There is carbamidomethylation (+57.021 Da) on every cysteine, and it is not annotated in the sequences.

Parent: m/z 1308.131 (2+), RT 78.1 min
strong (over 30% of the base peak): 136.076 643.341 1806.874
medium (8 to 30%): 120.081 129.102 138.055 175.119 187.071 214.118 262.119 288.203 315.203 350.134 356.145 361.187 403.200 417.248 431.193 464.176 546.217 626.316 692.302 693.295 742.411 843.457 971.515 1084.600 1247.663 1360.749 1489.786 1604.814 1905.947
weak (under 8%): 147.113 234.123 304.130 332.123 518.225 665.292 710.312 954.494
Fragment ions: imm. F 120.08, imm. Y 136.08, y1 175.12, b2 187.07, internal VN 214.12, internal NF-CO 234.12, internal NF 262.12, y2 288.20, b3-H2O 332.12, b3 350.13, internal PEE 356.15, internal VNF 361.19, y3 417.25, b4-H2O 431.19, b5-NH3 546.22, y5-NH3 626.32, y5 643.34, b6-H2O 692.30, b6 710.31, y6 742.41, y7 843.46, y8-NH3 954.49, y8 971.52, y9 1084.60, y10 1247.66, y11 1360.75, y12 1489.79, y13 1604.81, y15 1806.87, y16 1905.95
Putative peptide: EGYVNFVSDDEIYIQTVPEEIR (confidence 99%)
Calculated mass: 2614.2439 Da
Explained intensity: 86%
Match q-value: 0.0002
Species: Treponema denticola
Order taken from the database: E1-G2, V4-F6, S8-D9, P18-E19

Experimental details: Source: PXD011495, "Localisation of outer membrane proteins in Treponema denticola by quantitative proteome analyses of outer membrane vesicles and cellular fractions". Sample source (organism): Treponema denticola ATCC 35405. Experimental condition: strain: ATCC 35405. Proteins were subjected to digestion with trypsin. Which instrument? Q Exactive.